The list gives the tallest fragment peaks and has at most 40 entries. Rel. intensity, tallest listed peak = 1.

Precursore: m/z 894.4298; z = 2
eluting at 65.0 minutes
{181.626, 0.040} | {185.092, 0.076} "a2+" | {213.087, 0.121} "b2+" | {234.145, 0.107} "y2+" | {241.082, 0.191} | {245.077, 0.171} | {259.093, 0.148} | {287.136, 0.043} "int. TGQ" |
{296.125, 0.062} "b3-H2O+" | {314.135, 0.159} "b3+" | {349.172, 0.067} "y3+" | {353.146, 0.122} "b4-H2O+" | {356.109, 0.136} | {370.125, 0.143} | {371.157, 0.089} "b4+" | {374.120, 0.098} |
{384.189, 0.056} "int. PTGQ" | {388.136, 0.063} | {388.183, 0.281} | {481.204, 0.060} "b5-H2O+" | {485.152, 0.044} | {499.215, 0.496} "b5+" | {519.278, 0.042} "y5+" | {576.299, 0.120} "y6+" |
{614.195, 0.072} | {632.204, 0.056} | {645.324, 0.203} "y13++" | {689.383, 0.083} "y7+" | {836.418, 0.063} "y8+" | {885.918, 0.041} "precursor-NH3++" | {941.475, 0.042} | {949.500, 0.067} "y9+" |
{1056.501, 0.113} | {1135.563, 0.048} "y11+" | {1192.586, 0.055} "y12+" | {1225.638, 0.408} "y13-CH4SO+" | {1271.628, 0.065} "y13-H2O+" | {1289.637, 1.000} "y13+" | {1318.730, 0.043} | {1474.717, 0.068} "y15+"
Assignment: DPTGQPGGELM[+15.9949]LGGIDSK
Confidence: 0.99
Molecular formula: C74H122N20O29S; Monoisotopic mass: 1786.8407 Da; Error: +2.4 ppm; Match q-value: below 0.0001; Protein: Cathepsin D (Ctsd, G3I4W7); Protein positions: 232-249; Organism: Cricetulus griseus

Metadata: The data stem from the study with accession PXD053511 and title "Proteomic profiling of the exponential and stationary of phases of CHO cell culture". Sample source (organism): Cricetulus griseus. Sample details: strain: CHO-K1GS (non-antibody producing); material: cell pellet; medium: CD FortiCHO with 4 mM L-glutamine; treatment: cycloheximide before harvest; dose: 100 µg/ml for 5 min; time: 96 h (exponential phase). Proteins were cut into peptides with trypsin. Acquisition: HCD on Orbitrap Eclipse.